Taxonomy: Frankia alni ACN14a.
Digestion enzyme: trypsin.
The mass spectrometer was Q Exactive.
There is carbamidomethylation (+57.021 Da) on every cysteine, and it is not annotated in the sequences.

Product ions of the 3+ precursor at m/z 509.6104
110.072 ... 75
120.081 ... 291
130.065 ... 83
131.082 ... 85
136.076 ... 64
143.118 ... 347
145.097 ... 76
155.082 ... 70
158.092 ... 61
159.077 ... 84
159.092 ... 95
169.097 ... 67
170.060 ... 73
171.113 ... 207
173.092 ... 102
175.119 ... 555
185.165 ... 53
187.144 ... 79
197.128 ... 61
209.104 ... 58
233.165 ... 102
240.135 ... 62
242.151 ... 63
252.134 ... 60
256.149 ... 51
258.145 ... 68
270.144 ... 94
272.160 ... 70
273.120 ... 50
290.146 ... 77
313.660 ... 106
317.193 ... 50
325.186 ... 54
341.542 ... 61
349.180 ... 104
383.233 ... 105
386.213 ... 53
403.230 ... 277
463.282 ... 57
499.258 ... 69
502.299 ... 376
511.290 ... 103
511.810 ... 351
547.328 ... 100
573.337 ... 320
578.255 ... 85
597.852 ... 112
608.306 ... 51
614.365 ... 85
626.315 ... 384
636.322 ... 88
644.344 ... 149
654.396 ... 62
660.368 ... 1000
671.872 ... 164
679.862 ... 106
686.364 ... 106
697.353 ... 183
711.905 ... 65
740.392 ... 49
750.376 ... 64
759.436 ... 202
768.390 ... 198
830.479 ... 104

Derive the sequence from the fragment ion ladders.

Precursor neutral mass is 1525.809 Da (m/z 509.6104, charge state 3+).

Reading the y ions from the C-terminus, with water plus a proton (19.018) as the start:
y1 175.119: +156.101 = R
y2 290.146: +115.027 = D
y3 403.230: +113.084 = L/I
y4 502.299: +99.069 = V
y5 573.337: +71.038 = A
y6 660.368: +87.031 = S
y7 759.436: +99.068 = V
y8 830.479: +71.043 = A
From the final y ion to the full peptide (MH+): 696.34 = residues left unassigned

Series: b; read from: N-terminus; start: a proton (1.007):
b 270.144: +269.137 = residues left unassigned
b 383.233: +113.089 = L/I
b 511.290: +128.057 = Q
b 626.315: +115.025 = D
b 697.353: +71.038 = A
b 768.390: +71.037 = A

So far the sequence reads {269.137}LQDAAVSAVLDR, with masses in place of the unread parts. L = Leu or Ile.

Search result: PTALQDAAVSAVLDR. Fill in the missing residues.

PTA accounts for the 269.137 gap (calc. 269.138).
Peptide mass: 1525.810 Da (calculated).

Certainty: 0.99
Interpreted peaks: internal SA-CO = 131.082, internal TA-CO = 145.097, internal TA-H2O = 155.082, y1-NH3 = 158.092, internal SA = 159.077, a2 = 171.113, internal TA = 173.092, y1 = 175.119, internal AVS-H2O = 240.135, a3 = 242.151, b3-H2O = 252.134, internal AVS = 258.145, b3 = 270.144, y2-NH3 = 273.120, y2 = 290.146, b4 = 383.233, y3 = 403.230, y4 = 502.299, b5 = 511.290, y5 = 573.337, b6-H2O = 608.306, b6 = 626.315, y6 = 660.368, b7 = 697.353, a8 = 740.392, b8-H2O = 750.376, y7 = 759.436, b8 = 768.390, y8 = 830.479